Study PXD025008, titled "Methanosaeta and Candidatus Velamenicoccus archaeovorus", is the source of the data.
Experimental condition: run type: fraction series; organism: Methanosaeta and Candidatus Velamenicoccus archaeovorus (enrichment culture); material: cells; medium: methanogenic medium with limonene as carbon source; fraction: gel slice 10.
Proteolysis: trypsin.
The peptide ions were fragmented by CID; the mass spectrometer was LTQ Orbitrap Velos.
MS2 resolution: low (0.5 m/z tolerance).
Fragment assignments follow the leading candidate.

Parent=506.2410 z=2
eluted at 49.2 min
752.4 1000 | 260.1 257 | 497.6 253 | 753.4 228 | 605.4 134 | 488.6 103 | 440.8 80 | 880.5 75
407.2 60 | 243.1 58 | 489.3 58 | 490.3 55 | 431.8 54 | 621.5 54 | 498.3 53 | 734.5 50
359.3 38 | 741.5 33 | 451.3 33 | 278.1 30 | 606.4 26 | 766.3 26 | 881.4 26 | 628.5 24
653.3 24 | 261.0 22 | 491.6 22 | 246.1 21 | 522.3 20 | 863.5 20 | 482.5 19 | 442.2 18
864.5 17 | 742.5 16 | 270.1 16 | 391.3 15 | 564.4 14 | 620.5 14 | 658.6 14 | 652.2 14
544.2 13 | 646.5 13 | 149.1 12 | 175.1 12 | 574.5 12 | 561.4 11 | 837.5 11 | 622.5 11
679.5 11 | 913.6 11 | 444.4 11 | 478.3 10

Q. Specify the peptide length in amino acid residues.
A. 8 residues.

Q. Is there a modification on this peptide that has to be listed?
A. None.

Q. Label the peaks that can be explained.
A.
y2: 246.1
y3: 359.3
y5: 605.4
y6: 752.4
y7: 880.5
y7²⁺: 440.8
b2: 260.1
b3: 407.2
b4: 522.3
b5: 653.3
b6: 766.3
y6-H2O: 734.5
y7-H2O²⁺: 431.8
b2-NH3: 243.1
y5 isotope: 606.4
y6 isotope: 753.4
y7 isotope: 881.4

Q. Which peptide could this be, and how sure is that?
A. MQFDMLAR
Reliability: 99%

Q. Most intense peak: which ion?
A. m/z 752.4 is due to y6, that is, the last 6 residues (FDMLAR), charge 1+.

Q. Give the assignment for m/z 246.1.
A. The signal at m/z 246.1 is annotated y2: the last 2 residues (AR), charge 1+.